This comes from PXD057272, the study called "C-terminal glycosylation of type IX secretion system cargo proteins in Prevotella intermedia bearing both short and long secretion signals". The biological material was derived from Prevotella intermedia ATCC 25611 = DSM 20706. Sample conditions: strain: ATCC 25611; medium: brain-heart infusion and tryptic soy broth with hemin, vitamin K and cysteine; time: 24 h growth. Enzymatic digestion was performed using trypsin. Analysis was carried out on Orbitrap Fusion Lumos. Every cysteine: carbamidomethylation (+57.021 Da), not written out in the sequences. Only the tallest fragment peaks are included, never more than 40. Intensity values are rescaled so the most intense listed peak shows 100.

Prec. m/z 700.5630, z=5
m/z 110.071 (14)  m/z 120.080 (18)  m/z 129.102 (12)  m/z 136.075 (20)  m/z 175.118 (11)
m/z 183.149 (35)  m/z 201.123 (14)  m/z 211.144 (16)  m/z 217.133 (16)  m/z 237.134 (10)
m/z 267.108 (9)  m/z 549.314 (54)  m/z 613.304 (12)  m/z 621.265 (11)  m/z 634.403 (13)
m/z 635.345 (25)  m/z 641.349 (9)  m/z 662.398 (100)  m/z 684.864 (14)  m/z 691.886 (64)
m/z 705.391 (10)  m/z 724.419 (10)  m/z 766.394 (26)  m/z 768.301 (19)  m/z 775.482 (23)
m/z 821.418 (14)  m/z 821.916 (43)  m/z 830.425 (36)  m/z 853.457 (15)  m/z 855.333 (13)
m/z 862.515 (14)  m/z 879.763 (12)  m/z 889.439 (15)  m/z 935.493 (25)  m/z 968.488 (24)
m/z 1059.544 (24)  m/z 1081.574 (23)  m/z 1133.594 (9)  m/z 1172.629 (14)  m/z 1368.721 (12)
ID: HVALGALISPFGGFDM(ox)PIQYSSIIDEHNAVRK 90%
Elemental formula: C158H244N42O46S; Monoisotopic mass: 3497.7766 Da; Mass error: +0.6 ppm; Bond coverage: 14 of 31; Taxon: Prevotella intermedia; Order not fixed by the main ion series: H1-V2, A3-A6, P10-M16, P17-I18, S22-I23, H27-K32
Assigned peaks:
- 110.071: immonium H
- 120.080: immonium F
- 129.102: y(1)-H2O
- 136.075: immonium Y
- 183.149: internal PI-CO
- 201.123: internal IS
- 211.144: internal PI
- 237.134: b(2)
- 267.108: internal EH
- 549.314: b(6)
- 621.265: internal PFGGFD
- 634.403: a(7)
- 641.349: y(11)(2+)
- 662.398: b(7)
- 684.864: y(12)(2+)
- 724.419: y(6)
- 766.394: y(13)(2+)
- 775.482: b(8)
- 821.418: y(14)-H2O(2+)
- 821.916: y(14)-NH3(2+)
- 830.425: y(14)(2+)
- 853.457: y(7)
- 862.515: b(9)
- 879.763: y(23)(3+)
- 935.493: y(16)(2+)
- 968.488: y(8)
- 1081.574: y(9)
- 1368.721: y(12)